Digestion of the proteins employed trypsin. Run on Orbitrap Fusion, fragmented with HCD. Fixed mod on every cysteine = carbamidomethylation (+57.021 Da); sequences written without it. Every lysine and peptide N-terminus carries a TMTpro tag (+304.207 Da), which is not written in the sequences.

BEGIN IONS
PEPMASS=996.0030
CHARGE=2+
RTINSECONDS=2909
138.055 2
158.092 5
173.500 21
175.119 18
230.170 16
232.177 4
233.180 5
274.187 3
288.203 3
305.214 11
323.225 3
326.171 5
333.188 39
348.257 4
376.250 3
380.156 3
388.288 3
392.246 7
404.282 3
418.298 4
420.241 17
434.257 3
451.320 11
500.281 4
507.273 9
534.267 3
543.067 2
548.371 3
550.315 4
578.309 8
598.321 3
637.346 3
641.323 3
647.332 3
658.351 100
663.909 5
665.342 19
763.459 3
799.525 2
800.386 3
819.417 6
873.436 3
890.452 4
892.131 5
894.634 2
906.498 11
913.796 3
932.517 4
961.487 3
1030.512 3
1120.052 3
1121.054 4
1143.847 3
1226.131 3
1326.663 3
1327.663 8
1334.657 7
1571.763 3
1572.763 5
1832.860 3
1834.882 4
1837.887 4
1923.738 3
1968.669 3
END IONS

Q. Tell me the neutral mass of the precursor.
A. First m/z − 1.00728, then × 2: 1989.991 Da.

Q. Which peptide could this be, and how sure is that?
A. DSASPGAASGLDPLDSAR
Certainty: 0.99
Lower-ranked matches: none

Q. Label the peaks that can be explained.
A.
- 158.09: y_1-NH3+
- 175.12: y_1+
- 305.21: tag ion
- 326.17: internal-LDP
- 333.19: y_3+
- 392.25: a_1+
- 420.24: b_1+
- 507.27: b_2+
- 550.32: a_3+
- 578.31: b_3+
- 637.35: a_4+
- 641.32: y_6-NH3+
- 647.33: b_4-H2O+
- 658.35: y_6+
- 665.34: b_4+
- 819.42: b_6+
- 890.45: b_7+
- 961.49: b_8+
- 1030.51: y_10+
- 1326.66: y_14+
- 1571.76: y_17+

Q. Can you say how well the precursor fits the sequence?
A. The computed m/z is 996.0037; the error is therefore -0.7 ppm.

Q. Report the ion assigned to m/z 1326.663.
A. The peak at m/z 1326.663 is the ion y_14+, which here means the last 14 residues (PGAASGLDPLDSAR), charge 1+.

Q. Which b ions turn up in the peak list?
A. b1, b2, b3, b4, b6, b7 and b8.